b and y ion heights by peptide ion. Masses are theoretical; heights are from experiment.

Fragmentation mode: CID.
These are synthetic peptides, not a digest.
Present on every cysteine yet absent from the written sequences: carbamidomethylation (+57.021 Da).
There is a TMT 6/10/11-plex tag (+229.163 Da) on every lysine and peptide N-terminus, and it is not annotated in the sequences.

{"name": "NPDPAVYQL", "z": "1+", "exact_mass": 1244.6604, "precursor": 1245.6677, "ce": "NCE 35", "peakList": {"441.266": [2.0, "b2"], "556.293": [100.0, "b3"], "653.346": [2.0, "b4"], "690.382": [13.0, "y6"], "724.383": [17.0, "b5"], "823.451": [42.0, "b6"], "902.462": [23.0, "y8"], "986.514": [31.0, "b7"], "1114.573": [36.0, "b8"]}}

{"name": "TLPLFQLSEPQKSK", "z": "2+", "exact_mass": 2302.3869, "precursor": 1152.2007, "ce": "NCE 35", "peakList": {"331.218": [2.0, "b1"], "376.276": [9.0, "y1"], "444.302": [14.0, "b2"], "463.308": [3.0, "y2"], "541.355": [1.0, "b3"], "654.439": [10.0, "b4"], "687.922": [3.0, "y8++"], "751.951": [4.0, "y9++"], "801.507": [11.0, "b5"], "820.566": [8.0, "y3"], "825.485": [6.0, "y10++"], "882.027": [1.0, "y11++"], "921.050": [10.0, "b12++"], "929.566": [23.0, "b6"], "930.553": [53.0, "y12++"], "948.624": [3.0, "y4"], "964.567": [5.0, "b13++"], "987.095": [11.0, "y13++"], "1042.650": [24.0, "b7"], "1045.677": [100.0, "y5"], "1129.682": [20.0, "b8"], "1174.720": [10.0, "y6"], "1258.724": [38.0, "b9"], "1261.752": [36.0, "y7"], "1374.836": [17.0, "y8"], "1483.836": [5.0, "b11"], "1502.894": [16.0, "y9"], "1649.963": [15.0, "y10"], "1763.047": [3.0, "y11"], "1841.094": [5.0, "b12"], "1860.099": [46.0, "y12"], "1928.126": [6.0, "b13"], "1973.184": [7.0, "y13"]}}

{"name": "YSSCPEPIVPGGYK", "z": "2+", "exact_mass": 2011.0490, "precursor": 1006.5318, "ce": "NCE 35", "peakList": {"376.276": [8.0, "y1"], "393.234": [4.0, "b1"], "480.266": [4.0, "b2"], "539.339": [2.0, "y2"], "567.298": [3.0, "b3"], "596.361": [3.0, "y3"], "643.371": [1.0, "y10++"], "653.382": [4.0, "y4"], "727.328": [20.0, "b4"], "750.435": [100.0, "y5"], "849.503": [12.0, "y6"], "953.424": [38.0, "b6"], "962.587": [8.0, "y7"], "1050.476": [2.0, "b7"], "1059.640": [26.0, "y8"], "1163.560": [18.0, "b8"], "1262.629": [42.0, "b9"], "1285.735": [18.0, "y10"], "1416.703": [2.0, "b11"], "1532.798": [2.0, "y12"], "1619.830": [3.0, "y13"], "1636.788": [1.0, "b13"]}}

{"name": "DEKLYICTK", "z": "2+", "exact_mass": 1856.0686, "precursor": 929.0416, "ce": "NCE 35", "peakList": {"345.197": [2.0, "b1"], "376.276": [7.0, "y1"], "472.794": [2.0, "b4++"], "474.240": [2.0, "b2"], "477.323": [6.0, "y2"], "610.868": [2.0, "b6++"], "637.354": [17.0, "y3"], "690.883": [8.0, "b7++"], "692.425": [13.0, "y7++"], "741.407": [3.0, "b8++"], "750.438": [14.0, "y4"], "756.947": [100.0, "y8++"], "831.498": [8.0, "b3"], "913.501": [9.0, "y5"], "944.582": [7.0, "b4"], "1026.586": [7.0, "y6"], "1107.645": [11.0, "b5"], "1220.729": [14.0, "b6"], "1380.760": [3.0, "b7"], "1383.843": [4.0, "y7"], "1481.807": [2.0, "b8"], "1512.886": [8.0, "y8"]}}

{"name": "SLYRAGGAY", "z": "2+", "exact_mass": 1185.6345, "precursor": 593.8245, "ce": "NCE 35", "peakList": {"182.081": [17.2, "y1"], "253.118": [12.9, "y2"], "310.140": [3.2, "y3"], "317.202": [37.6, "b1"], "367.161": [6.5, "y4"], "375.229": [58.1, "b4++"], "410.748": [9.7, "b5++"], "430.286": [100.0, "b2"], "438.198": [12.9, "y5"], "439.258": [10.8, "b6++"], "467.769": [38.7, "b7++"], "503.288": [81.7, "b8++"], "749.451": [7.5, "b4"], "757.363": [41.9, "y7"], "820.488": [2.1, "b5"], "870.447": [48.4, "y8"], "877.509": [3.2, "b6"], "934.531": [3.2, "b7"], "1005.568": [7.5, "b8"]}}

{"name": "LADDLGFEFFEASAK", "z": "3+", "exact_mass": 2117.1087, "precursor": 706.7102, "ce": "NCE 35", "peakList": {"343.254": [1.4, "b1"], "376.276": [100.0, "y1"], "441.250": [2.7, "y6++"], "447.313": [50.7, "y2"], "514.784": [1.4, "y7++"], "534.345": [37.0, "y3"], "579.306": [1.4, "y8++"], "605.382": [20.5, "y4"], "644.345": [1.4, "b4"], "652.840": [1.4, "y9++"], "681.351": [6.8, "y10++"], "734.425": [8.2, "y5"], "757.429": [54.8, "b5"], "814.451": [5.5, "b6"], "881.493": [4.1, "y6"], "888.438": [1.4, "y14++"], "961.519": [5.5, "b7"], "1090.562": [12.3, "b8"], "1237.630": [9.6, "b9"], "1384.699": [1.4, "b10"]}}

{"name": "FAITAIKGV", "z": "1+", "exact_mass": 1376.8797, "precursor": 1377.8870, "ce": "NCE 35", "peakList": {"448.276": [35.7, "b2"], "532.366": [57.1, "y3"], "561.360": [42.8, "b3"], "645.450": [50.0, "y4"], "662.407": [50.0, "b4"], "716.487": [71.4, "y5"], "733.445": [100.0, "b5"], "817.534": [42.8, "y6"], "846.529": [92.9, "b6"], "930.619": [14.3, "y7"], "1001.656": [28.6, "y8"], "1203.786": [100.0, "b7"], "1260.808": [21.4, "b8"]}}